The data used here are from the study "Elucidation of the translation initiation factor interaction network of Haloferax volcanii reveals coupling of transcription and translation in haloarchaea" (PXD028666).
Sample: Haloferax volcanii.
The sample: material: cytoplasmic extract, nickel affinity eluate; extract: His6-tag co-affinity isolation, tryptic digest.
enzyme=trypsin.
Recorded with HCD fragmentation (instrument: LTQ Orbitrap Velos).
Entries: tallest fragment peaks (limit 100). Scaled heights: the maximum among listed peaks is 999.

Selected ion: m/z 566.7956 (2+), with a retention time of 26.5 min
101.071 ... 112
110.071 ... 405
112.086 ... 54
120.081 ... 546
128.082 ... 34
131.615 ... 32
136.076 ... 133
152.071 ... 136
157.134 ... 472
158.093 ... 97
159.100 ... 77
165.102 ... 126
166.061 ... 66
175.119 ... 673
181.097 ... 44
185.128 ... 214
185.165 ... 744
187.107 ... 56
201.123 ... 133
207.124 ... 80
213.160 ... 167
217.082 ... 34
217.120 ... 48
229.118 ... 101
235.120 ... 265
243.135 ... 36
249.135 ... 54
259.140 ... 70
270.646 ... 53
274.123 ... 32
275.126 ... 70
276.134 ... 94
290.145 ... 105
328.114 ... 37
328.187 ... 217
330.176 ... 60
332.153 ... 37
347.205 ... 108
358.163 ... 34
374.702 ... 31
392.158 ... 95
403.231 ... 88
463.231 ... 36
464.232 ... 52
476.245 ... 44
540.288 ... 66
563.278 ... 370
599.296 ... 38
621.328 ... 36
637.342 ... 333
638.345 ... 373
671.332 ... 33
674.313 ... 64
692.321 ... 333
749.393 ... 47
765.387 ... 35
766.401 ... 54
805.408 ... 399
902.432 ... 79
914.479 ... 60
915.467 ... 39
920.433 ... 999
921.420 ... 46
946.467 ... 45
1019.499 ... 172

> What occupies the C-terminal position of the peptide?
Arginine, i.e. R.

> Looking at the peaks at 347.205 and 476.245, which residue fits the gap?
The spacing comes out at 129.040. That corresponds to glutamate (E), residue mass 129.043.

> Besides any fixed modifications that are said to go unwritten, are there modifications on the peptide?
Modifications to report: none.

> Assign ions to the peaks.
175.12,y1
347.21,y3
476.25,y4
563.28,y5
692.32,y6
805.41,y7
920.43,y8
1019.50,y9
213.16,b2
328.19,b3
158.09,y1-NH3
259.14,y2-NH3
330.18,y3-NH3
674.31,y6-H2O
185.17,a2
201.12,int(DL-CO)
217.08,int(ES)
229.12,int(DL)
243.14,int(LE)
358.16,int(DLE)
112.09,R-NH3 immonium

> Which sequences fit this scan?
LVDLESEATR [very high, 99%]

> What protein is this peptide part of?
DUF3209 family protein (GOC85_11635, A0A8T5C829), residues 64 to 73.

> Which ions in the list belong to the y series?
y1, y3, y4, y5, y6, y7, y8 and y9.

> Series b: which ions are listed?
b2 and b3.

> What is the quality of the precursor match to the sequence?
Theoretical m/z 566.7959; mass error -0.5 ppm.